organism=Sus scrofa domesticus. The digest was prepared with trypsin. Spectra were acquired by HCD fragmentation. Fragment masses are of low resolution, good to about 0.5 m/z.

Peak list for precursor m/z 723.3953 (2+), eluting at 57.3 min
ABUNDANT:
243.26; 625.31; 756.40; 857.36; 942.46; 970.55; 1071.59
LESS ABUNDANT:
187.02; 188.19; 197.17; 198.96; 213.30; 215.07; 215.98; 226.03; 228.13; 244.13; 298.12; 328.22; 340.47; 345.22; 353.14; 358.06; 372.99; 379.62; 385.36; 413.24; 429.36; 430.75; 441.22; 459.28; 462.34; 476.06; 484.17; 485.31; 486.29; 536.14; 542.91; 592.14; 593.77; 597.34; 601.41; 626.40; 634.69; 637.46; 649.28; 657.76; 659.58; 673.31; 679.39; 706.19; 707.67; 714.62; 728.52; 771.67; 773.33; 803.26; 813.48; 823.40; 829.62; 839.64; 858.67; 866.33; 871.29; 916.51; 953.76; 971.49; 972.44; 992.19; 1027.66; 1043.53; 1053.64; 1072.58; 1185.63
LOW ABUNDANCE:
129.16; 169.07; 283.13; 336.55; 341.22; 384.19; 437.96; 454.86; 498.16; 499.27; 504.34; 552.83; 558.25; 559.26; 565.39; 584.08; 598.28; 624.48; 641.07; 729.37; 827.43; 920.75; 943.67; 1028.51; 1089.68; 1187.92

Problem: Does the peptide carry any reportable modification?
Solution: No modifications to list.

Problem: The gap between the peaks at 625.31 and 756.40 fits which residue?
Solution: The residue matching the gap of 131.09 is methionine (M), residue mass 131.04.

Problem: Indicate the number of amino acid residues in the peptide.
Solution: Its length is 12 residues.

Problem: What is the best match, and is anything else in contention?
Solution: VQRQLMTLTNEL (confidence 0.99)

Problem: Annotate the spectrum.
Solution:
228.13	b2
384.19	b3
429.36	b7^2+
597.34	a5
625.31	b5
626.40	b5 iso1
657.76	b11^2+
673.31	y6-NH3
714.62	parent-H2O^2+
756.40	b6
857.36	b7
916.51	y8-H2O
970.55	b8
971.49	b8 iso1
1053.64	b9-H2O
1071.59	b9
1072.58	b9 iso1
1185.63	b10